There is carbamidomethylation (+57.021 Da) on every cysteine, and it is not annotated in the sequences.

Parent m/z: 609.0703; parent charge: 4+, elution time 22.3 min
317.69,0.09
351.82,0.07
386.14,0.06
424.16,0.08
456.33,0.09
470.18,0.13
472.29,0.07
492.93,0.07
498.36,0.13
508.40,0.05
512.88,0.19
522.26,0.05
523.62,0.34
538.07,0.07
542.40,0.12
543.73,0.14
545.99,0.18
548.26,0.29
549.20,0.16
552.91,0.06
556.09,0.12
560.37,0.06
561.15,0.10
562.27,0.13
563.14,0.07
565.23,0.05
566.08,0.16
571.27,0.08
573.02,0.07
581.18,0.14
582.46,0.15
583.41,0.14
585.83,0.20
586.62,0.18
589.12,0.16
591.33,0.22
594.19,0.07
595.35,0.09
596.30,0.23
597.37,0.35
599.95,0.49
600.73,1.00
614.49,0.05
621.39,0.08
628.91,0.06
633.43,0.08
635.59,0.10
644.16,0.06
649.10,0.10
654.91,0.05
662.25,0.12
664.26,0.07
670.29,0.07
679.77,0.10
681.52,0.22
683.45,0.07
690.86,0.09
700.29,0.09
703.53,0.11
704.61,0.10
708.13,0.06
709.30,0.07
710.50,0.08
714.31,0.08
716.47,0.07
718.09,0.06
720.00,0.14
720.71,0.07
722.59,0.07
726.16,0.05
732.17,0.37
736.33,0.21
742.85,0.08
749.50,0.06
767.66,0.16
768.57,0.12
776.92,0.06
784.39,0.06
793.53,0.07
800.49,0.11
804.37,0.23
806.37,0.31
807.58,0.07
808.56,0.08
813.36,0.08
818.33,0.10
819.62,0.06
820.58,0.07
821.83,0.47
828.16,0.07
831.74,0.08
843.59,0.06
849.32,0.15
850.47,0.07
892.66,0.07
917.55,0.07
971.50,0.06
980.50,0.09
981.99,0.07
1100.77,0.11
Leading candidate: QTLEKHYGDKPVGMGGTFLVQK
Probability: 99%
Modified residues: none
Calculated monoisotopic mass: 2432.2522 Da
Mass error: -0.0 ppm
Intensity explained: 19%
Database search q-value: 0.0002
Precursor neutral mass: 2432.252 Da
Stretches of unproven order: Q1-K5, H6-Y7, G8-D9, K10-G13, G16-T17, F18-K22
Peak identities:
317.69	y5++
849.32	y8+
980.50	y9+
681.52	y13++
767.66	y15++
917.55	y17++
821.83	b15++
470.18	y4-NH3+ or b8-H2O++
600.73	b10++ or b17+++
850.47	y8+ iso1

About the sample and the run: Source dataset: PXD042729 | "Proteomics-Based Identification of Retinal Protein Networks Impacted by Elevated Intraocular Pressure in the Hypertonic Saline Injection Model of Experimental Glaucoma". The sample was obtained from Rattus norvegicus. Conditions of this sample: strain: Brown Norway; material: retina; health: ocular hypertension; treatment: hypertonic saline episcleral vein injection; time: 3 weeks after ocular hypertension. The digestion used trypsin. Acquired on LTQ Orbitrap Velos. Fragment m/z values are accurate only to about 0.5.